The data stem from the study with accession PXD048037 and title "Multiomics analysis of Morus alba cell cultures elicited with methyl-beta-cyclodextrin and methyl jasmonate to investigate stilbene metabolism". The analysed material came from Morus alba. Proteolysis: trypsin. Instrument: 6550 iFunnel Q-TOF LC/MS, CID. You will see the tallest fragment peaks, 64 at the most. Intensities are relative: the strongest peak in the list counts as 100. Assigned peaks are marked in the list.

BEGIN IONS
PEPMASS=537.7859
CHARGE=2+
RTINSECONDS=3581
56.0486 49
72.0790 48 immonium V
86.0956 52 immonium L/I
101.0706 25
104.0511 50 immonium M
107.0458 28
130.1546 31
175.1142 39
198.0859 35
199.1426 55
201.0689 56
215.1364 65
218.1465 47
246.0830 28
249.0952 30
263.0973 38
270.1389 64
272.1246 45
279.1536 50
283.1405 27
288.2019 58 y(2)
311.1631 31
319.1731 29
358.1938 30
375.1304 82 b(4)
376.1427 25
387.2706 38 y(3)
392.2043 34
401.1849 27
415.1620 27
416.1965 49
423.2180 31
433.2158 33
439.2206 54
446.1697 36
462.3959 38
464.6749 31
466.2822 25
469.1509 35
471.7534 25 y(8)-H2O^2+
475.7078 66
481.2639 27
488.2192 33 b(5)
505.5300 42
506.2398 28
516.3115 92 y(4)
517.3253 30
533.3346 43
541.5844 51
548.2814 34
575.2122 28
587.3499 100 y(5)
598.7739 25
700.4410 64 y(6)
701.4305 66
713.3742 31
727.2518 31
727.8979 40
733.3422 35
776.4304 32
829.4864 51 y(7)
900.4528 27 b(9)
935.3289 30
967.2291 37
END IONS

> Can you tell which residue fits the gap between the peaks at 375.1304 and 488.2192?
That is a gap of 113.0888, so it matches leucine or isoleucine (L/I) (residue mass 113.0841).

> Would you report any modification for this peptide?
None.

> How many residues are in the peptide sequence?
10 residues long.

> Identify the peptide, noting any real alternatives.
* GGMEIAEVLR	secure

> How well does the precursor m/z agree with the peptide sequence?
That is an error of +3.1 ppm, since the calculated m/z is 537.7842.

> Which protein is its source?
DnaJ homolog subfamily C member 2 (L484_007449, W9RMT1, Morus notabilis), residues 410 to 419.

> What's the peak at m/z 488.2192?
The ion at m/z 488.2192 is b(5), corresponding to the first 5 residues (GGMEI), charge 1+.